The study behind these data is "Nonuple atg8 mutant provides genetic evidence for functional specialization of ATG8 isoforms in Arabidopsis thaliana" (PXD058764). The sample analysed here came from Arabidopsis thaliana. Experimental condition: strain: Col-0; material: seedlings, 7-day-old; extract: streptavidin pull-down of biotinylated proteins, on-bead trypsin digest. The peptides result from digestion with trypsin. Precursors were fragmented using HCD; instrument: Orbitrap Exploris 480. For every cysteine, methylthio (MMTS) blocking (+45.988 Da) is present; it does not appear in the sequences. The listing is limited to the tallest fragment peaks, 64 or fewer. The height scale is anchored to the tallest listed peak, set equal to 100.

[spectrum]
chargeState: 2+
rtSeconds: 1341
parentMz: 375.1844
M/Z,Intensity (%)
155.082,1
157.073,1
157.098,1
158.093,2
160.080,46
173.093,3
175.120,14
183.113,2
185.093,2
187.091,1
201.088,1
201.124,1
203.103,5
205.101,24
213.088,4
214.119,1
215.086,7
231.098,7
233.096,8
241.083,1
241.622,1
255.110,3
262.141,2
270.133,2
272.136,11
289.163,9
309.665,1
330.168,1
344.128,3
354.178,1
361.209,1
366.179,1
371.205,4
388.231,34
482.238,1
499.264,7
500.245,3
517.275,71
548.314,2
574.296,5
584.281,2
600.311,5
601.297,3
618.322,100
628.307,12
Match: MTSSAPR
Probability correct: 0.75
Neutral mass: 748.354 Da
Interpreted peaks: y6 (618.322), y5 (517.275), a2 (205.101), y1 (175.120), b2 (233.096), b2-H2O (215.086), y5-H2O (499.264), y6-H2O (600.311), y6-NH3 (601.297), y5-NH3 (500.245), y1-NH3 (158.093), y6^2+ (309.665), p-H2O^2+ (366.179)